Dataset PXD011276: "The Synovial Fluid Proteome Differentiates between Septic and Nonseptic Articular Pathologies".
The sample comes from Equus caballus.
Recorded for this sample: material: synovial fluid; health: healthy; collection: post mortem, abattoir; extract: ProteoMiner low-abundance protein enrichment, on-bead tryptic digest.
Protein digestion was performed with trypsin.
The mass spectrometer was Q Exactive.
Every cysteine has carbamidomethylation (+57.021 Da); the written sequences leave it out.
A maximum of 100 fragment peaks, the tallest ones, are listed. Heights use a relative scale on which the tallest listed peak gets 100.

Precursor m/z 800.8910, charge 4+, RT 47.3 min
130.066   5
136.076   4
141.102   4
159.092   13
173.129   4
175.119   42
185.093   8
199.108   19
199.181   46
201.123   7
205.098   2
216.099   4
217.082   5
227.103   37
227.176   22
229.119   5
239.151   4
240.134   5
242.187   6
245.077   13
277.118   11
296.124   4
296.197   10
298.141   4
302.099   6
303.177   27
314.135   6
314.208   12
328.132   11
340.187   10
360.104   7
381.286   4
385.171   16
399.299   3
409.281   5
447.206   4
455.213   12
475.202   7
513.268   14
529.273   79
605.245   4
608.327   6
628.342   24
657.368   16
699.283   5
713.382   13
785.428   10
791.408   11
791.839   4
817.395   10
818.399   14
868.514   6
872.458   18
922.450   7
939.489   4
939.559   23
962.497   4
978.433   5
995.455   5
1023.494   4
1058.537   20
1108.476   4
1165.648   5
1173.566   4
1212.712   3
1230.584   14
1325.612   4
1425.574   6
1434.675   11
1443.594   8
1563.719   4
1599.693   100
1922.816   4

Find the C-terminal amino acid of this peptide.
R, arginine.

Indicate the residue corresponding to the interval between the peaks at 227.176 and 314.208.
That is a gap of 87.032, so it matches serine (S) (residue mass 87.032).

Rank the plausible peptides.
1. LLSLKPSEAPELDEDEGFGDWSQKPEQR (99%)

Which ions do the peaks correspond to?
- 159.092: immonium W
- 173.129: int(LS-CO)
- 175.119: y1
- 185.093: int(PS)
- 199.108: int(PE-CO)
- 199.181: a2
- 201.123: int(LS)
- 205.098: int(GF)
- 216.099: int(SQ)
- 217.082: int(SE)
- 227.103: int(PE)
- 227.176: b2
- 229.119: int(LD)
- 242.187: int(LK)
- 245.077: int(DE)
- 296.124: int(PSE-H2O)
- 296.197: b3-H2O
- 298.141: int(EAP)
- 302.099: int(DEG)
- 303.177: y2
- 314.135: int(PSE)
- 314.208: b3
- 340.187: int(PEL)
- 360.104: int(DED)
- 385.171: int(PSEA)
- 409.281: b4-H2O
- 455.213: int(PELD)
- 529.273: y4
- 657.368: y5
- 699.283: int(PELDED)
- 785.428: y6
- 868.514: b8
- 872.458: y7
- 939.559: b9
- 1058.537: y8
- 1165.648: b11
- 1173.566: y9
- 1230.584: y10
- 1434.675: y12
- 1563.719: y13
- 1922.816: y16

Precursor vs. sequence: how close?
Error +1.2 ppm vs. calculated m/z 800.8900.

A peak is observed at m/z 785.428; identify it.
The ion y6 accounts for m/z 785.428: the last 6 residues (QKPEQR), charge 1+.

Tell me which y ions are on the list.
y1, y2, y4, y5, y6, y7, y8, y9, y10, y12, y13 and y16.